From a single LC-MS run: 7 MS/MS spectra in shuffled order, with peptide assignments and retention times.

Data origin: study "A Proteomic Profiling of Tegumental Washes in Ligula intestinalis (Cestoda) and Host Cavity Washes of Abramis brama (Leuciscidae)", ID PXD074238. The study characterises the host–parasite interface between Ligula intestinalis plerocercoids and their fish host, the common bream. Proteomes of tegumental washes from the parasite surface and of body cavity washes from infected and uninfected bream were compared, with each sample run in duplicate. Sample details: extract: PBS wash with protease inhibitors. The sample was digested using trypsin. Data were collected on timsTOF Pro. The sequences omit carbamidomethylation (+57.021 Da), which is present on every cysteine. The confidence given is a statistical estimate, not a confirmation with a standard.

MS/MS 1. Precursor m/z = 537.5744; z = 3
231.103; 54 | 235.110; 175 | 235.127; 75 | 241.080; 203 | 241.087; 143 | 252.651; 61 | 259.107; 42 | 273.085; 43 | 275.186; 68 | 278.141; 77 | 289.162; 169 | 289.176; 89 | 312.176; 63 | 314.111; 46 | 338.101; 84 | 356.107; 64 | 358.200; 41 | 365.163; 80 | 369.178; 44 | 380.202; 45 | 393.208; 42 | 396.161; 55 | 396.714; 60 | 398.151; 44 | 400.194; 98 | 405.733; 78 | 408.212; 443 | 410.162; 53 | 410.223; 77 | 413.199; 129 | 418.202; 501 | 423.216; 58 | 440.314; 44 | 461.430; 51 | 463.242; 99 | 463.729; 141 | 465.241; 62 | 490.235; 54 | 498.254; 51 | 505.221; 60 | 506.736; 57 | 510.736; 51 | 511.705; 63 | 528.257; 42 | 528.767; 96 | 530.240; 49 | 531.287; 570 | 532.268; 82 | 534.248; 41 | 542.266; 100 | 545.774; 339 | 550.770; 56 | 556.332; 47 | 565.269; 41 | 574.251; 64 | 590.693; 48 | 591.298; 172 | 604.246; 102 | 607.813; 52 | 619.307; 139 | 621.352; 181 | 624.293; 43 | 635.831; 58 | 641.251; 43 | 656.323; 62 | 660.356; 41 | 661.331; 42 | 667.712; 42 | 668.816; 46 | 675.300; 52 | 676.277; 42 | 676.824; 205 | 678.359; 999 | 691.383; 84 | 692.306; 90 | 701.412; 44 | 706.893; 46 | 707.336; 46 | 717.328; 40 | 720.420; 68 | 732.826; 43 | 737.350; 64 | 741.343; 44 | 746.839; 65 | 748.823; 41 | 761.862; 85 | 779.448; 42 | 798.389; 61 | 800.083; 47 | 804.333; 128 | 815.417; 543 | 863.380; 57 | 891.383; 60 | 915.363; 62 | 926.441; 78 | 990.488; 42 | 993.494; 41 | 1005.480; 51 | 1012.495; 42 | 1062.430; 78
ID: EEDFFQHFIEGGR
Match confidence: very high, 99%
Competing matches: none
Fragment ions:
| m/z | ion |
|---|---|
| 241.080 | b2-H2O |
| 289.162 | y3 |
| 356.107 | b3-H2O |
| 400.194 | y4-H2O |
| 408.212 | y7++ |
| 418.202 | y4 |
| 463.242 | y8-H2O++ |
| 463.729 | y8-NH3++ |
| 531.287 | y5 |
| 545.774 | y9++ |
| 619.307 | y10++ |
| 660.356 | y6-H2O |
| 661.331 | y6-NH3 |
| 676.824 | y11++ |
| 678.359 | y6 |
| 732.826 | y12-NH3++ |
| 741.343 | y12++ |
| 798.389 | y7-NH3 |
| 815.417 | y7 |
| 915.363 | b7-H2O |
| 926.441 | y8-NH3 |
| 1062.430 | b8-H2O |
Retention time: 56.2 min

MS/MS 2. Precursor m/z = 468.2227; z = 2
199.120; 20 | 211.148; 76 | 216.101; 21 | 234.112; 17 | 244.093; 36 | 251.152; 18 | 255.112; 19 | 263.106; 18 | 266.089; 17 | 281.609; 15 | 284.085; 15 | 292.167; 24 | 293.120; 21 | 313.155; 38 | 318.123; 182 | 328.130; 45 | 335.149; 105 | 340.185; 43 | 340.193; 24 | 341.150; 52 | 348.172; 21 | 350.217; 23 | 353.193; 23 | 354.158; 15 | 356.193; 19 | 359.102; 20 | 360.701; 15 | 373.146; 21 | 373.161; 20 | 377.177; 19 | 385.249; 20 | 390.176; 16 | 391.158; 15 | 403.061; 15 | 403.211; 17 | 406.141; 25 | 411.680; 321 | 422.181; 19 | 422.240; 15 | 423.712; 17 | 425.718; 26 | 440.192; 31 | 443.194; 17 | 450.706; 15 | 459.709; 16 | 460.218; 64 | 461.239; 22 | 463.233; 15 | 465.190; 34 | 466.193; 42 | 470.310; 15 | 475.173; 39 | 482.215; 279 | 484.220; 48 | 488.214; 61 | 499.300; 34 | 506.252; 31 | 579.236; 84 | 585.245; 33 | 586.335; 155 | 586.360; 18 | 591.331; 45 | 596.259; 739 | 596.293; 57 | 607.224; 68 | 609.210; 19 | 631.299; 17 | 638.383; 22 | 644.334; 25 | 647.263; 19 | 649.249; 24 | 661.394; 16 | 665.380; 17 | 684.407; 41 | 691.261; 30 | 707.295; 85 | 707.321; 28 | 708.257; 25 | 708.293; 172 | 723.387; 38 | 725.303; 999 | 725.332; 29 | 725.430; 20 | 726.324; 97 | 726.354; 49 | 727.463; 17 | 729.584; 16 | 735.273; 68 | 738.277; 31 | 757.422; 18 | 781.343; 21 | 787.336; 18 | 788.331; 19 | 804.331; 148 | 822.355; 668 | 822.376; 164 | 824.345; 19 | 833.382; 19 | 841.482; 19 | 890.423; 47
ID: LPENFCR
Match confidence: very high, 99%
Competing matches: none
Fragment ions:
| m/z | ion |
|---|---|
| 244.093 | EN internal |
| 318.123 | y2-NH3 |
| 335.149 | y2 |
| 340.185 | b3 |
| 391.158 | ENF internal |
| 411.680 | y6++ |
| 459.709 | precursor-NH3++ |
| 465.190 | y3-NH3 |
| 482.215 | y3 |
| 488.214 | PENF internal |
| 579.236 | y4-NH3 |
| 596.259 | y4 |
| 707.295 | y5-H2O |
| 725.303 | y5 |
| 822.355 | y6 |
Retention time: 25.5 min

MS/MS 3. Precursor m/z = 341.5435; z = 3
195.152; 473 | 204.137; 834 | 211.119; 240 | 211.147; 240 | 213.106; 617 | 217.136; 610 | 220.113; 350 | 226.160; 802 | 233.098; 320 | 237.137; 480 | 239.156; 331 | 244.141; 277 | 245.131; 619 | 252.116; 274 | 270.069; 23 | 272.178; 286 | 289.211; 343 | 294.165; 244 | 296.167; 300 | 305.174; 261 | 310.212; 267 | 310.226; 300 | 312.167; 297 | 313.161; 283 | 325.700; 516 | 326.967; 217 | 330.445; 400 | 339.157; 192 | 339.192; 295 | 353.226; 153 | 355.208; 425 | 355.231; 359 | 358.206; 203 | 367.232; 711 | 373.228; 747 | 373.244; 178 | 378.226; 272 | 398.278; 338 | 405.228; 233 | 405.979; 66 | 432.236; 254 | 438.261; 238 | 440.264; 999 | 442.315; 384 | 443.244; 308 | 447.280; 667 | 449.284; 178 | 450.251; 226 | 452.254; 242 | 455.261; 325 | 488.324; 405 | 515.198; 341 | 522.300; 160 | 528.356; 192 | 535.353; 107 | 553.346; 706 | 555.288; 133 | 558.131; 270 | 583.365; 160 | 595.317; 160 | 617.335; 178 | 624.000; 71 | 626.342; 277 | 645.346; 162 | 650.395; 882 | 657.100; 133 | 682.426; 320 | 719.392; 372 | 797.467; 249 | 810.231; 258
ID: KPFPIVHGK
Match confidence: very high, 98%
Competing matches: none
Fragment ions:
| m/z | ion |
|---|---|
| 204.137 | y2 |
| 310.212 | PIV internal |
| 325.700 | y6++ |
| 355.208 | b3-H2O |
| 373.228 | b3 |
| 440.264 | y4 |
| 553.346 | y5 |
| 583.365 | b5 |
| 650.395 | y6 |
| 682.426 | b6 |
| 797.467 | y7 |
Retention time: 19.5 min

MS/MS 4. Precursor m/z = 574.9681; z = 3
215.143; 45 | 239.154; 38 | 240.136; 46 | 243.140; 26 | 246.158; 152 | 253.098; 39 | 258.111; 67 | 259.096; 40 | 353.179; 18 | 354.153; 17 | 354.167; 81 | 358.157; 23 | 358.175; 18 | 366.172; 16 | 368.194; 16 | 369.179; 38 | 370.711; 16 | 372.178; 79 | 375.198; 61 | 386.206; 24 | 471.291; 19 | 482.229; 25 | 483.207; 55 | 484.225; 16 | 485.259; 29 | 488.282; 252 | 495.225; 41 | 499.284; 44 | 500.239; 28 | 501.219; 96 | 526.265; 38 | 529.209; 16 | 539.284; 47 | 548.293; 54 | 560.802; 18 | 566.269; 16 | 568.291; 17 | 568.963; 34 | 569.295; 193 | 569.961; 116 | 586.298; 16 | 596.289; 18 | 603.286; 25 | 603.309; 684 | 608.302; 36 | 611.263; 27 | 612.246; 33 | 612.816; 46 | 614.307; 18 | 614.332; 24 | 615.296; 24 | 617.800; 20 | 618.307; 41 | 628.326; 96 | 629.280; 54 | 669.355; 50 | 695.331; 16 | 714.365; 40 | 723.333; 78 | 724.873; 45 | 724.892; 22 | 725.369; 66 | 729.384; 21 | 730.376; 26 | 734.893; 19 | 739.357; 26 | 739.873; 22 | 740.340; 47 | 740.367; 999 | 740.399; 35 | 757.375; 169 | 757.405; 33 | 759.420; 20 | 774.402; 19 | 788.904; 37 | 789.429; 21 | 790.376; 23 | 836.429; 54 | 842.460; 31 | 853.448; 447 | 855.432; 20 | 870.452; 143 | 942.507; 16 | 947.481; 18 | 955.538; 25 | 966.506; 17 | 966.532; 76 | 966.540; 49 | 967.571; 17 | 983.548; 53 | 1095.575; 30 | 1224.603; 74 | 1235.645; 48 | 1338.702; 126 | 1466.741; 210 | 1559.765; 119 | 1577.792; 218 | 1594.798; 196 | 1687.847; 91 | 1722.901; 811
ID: KQELEEILHDLEAR
Match confidence: very high, 99%
Competing matches: none
Fragment ions:
| m/z | ion |
|---|---|
| 239.154 | b2-H2O |
| 240.136 | b2-NH3 |
| 246.158 | y2 |
| 354.167 | ELE-H2O internal |
| 358.157 | DLE internal |
| 358.175 | y3-NH3 |
| 368.194 | b3-H2O |
| 369.179 | b3-NH3 |
| 372.178 | ELE internal |
| 375.198 | y3 |
| 386.206 | b3 |
| 471.291 | a4 |
| 485.259 | LEEI internal |
| 488.282 | y4 |
| 499.284 | b4 |
| 501.219 | ELEE internal |
| 539.284 | y9-H2O++ |
| 548.293 | y9++ |
| 560.802 | b9++ |
| 568.963 | precursor-H2O+++ |
| 569.295 | precursor-NH3+++ |
| 603.309 | y5 |
| 612.816 | y10++ |
| 618.307 | b10++ |
| 628.326 | b5 |
| 669.355 | y11++ |
| 723.333 | y6-NH3 |
| 724.873 | y12-H2O++ |
| 725.369 | y12-NH3++ |
| 730.376 | b12-H2O++ |
| 739.357 | b6-H2O |
| 740.340 | b6-NH3 |
| 740.367 | y6 |
| 757.375 | b6 |
| 788.904 | y13-H2O++ |
| 836.429 | y7-NH3 |
| 842.460 | a7 |
| 853.448 | y7 |
| 870.452 | b7 |
| 955.538 | a8 |
| 966.506 | b8-NH3 |
| 966.540 | y8 |
| 983.548 | b8 |
| 1095.575 | y9 |
| 1224.603 | y10 |
| 1235.645 | b10 |
| 1466.741 | y12 |
| 1577.792 | y13-NH3 |
| 1594.798 | y13 |
| 1722.901 | precursor |
Retention time: 55.2 min

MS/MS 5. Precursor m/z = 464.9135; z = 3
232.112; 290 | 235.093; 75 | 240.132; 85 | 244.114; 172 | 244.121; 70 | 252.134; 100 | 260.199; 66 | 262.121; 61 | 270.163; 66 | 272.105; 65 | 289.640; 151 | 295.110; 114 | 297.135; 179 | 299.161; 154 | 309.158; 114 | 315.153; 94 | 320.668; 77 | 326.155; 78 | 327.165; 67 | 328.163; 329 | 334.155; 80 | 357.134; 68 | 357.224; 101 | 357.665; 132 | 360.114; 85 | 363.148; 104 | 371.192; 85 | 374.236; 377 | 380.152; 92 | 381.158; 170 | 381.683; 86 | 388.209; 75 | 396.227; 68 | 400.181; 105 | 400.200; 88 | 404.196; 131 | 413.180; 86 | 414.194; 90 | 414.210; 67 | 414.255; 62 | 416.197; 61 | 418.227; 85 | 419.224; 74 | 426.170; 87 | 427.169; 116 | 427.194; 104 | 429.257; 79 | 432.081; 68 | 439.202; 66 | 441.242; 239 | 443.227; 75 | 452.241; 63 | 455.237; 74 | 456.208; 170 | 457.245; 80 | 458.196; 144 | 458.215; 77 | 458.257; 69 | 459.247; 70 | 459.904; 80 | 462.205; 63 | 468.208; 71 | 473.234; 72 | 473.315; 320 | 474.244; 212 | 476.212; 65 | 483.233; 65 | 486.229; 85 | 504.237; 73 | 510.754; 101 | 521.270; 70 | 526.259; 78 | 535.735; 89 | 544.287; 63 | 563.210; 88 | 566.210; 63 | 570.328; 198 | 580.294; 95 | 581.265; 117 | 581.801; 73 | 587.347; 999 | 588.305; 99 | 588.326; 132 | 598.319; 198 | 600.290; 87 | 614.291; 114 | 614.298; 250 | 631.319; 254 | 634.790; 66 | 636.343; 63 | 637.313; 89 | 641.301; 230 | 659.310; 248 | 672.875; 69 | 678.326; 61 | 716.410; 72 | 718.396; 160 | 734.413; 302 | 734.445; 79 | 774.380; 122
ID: SKEQWFNVNLK
Match confidence: very high, 99%
Competing matches: none
Fragment ions:
| m/z | ion |
|---|---|
| 260.199 | y2 |
| 327.165 | b3-H2O |
| 374.236 | y3 |
| 441.242 | NVNL internal |
| 452.241 | y7-NH3++ |
| 456.208 | b4-NH3 |
| 473.234 | b4 |
| 570.328 | y5-NH3 |
| 580.294 | y9-H2O++ |
| 587.347 | y5 |
| 631.319 | a5 |
| 641.301 | b5-H2O |
| 659.310 | b5 |
| 734.413 | y6 |
Retention time: 42.5 min

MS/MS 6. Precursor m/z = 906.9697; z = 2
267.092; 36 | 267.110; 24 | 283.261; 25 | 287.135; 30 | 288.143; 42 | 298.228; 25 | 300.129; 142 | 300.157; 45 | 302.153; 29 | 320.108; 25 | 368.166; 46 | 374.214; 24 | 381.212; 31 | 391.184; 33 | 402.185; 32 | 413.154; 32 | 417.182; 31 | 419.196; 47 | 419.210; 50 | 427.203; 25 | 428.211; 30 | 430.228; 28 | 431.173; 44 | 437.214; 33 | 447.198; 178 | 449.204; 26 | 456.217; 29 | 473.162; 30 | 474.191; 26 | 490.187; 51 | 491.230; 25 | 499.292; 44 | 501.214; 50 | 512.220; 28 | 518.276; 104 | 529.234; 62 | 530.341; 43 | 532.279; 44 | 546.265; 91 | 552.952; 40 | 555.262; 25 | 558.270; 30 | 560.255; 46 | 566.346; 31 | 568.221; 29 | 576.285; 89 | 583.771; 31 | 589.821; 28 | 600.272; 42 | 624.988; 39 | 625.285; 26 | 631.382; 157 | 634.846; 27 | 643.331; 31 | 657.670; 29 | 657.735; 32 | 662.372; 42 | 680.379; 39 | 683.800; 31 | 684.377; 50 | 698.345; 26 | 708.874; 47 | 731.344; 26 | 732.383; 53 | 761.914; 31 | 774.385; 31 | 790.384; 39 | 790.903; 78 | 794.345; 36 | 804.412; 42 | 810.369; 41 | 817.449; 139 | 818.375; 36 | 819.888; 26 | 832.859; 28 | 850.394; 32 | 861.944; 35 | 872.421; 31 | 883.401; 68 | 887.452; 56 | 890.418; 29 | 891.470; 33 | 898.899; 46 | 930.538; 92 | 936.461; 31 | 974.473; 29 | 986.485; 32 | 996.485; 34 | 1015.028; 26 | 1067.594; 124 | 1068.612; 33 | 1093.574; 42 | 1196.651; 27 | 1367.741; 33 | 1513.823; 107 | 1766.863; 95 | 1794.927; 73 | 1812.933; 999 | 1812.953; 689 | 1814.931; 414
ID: GNQFVAEHLWTLLER
Match confidence: very high, 99%
Competing matches: none
Fragment ions:
| m/z | ion |
|---|---|
| 287.135 | y2-NH3 |
| 300.129 | b3 |
| 300.157 | VAE internal |
| 437.214 | VAEH internal |
| 447.198 | b4 |
| 529.234 | b5-NH3 |
| 546.265 | b5 |
| 589.821 | y9-H2O++ |
| 600.272 | b6-NH3 |
| 631.382 | y5 |
| 817.449 | y6 |
| 883.401 | b8 |
| 930.538 | y7 |
| 996.485 | b9 |
| 1067.594 | y8 |
| 1196.651 | y9 |
| 1513.823 | y12 |
| 1812.933 | precursor |
Retention time: 64.4 min

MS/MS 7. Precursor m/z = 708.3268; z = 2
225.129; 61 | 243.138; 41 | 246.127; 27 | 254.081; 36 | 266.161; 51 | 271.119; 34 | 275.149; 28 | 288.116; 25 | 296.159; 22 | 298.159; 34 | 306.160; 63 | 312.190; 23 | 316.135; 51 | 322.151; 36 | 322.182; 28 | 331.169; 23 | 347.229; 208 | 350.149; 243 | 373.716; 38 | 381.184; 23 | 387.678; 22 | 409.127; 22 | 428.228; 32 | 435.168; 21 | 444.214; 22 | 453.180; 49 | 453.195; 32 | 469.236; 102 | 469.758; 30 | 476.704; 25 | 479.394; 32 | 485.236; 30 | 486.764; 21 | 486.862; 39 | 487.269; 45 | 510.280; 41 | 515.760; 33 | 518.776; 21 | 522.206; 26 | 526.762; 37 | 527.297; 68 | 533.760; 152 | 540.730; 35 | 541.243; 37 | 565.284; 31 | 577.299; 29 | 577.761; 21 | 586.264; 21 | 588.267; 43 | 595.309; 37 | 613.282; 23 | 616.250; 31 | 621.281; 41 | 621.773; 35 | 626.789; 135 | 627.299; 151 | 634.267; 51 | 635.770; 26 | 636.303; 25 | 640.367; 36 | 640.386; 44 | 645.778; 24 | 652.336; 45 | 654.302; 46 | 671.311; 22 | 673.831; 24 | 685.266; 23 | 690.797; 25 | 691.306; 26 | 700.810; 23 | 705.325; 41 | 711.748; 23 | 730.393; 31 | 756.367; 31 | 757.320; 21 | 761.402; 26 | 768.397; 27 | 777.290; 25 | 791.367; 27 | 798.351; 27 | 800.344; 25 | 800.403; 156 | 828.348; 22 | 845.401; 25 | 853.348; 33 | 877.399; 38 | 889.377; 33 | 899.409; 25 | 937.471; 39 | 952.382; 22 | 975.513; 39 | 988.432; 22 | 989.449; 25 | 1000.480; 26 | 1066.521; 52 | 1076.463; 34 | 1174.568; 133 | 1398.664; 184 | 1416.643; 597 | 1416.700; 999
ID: YWEHCLVSGHK
Match confidence: very high, 99%
Competing matches: none
Fragment ions:
| m/z | ion |
|---|---|
| 266.161 | y2-H2O |
| 322.151 | a2 |
| 350.149 | b2 |
| 428.228 | y4 |
| 469.236 | y8++ |
| 527.297 | y5 |
| 533.760 | y9++ |
| 616.250 | b4 |
| 626.789 | y10++ |
| 640.386 | y6 |
| 800.403 | y7 |
| 889.377 | b6 |
| 937.471 | y8 |
| 988.432 | b7 |
| 1066.521 | y9 |
Retention time: 24.6 min